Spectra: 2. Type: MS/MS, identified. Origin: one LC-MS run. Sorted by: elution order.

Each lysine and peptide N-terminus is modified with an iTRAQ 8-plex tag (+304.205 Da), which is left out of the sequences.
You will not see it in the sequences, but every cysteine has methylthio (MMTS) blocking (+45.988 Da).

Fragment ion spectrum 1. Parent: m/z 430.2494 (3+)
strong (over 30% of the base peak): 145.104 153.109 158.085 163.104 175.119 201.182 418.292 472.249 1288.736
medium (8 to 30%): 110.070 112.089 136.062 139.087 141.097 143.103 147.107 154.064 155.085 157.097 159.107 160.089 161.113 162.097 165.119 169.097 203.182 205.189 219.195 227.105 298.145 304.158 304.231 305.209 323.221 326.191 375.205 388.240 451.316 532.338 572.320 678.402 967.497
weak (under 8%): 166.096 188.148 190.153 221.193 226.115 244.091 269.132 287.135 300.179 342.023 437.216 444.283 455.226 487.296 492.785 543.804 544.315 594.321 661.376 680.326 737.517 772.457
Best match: LNERPAER
ID confidence: fairly confident
Modifications: only the fixed ones | Explained intensity: 20% | Cleavages seen: 7 of 7
Fragment matches: 175.119 y1 | 287.135 y2-NH3 | 304.158 y2 | 305.209 intact tag | 375.205 y3 | 418.292 b1 | 455.226 y4-NH3 | 472.249 y4 | 532.338 b2 | 661.376 b3

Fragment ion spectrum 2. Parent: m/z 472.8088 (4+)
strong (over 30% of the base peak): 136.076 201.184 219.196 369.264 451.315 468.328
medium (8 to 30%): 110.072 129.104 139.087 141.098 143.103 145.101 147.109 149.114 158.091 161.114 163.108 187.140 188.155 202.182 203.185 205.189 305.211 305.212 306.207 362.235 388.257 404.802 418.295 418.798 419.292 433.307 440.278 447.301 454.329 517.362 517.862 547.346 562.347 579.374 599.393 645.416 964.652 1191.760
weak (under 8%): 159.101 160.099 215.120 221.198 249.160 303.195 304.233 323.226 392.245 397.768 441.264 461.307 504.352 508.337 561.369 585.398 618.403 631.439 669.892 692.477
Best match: KGVAINFVK
ID confidence: fairly confident
Modifications: only the fixed ones | Explained intensity: 16% | Cleavages seen: 4 of 8
Fragment matches: 305.211 intact tag | 397.768 b2^2 | 433.307 y1-H2O | 447.301 b3^2 | 451.315 y1 | 1191.760 b6

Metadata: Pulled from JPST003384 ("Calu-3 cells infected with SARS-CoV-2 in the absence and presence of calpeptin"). Organism: Homo sapiens. Recorded for this sample: strain: Calu-3; material: cells. Proteins were cut into peptides with trypsin. Note that the instrument was TripleTOF 5600.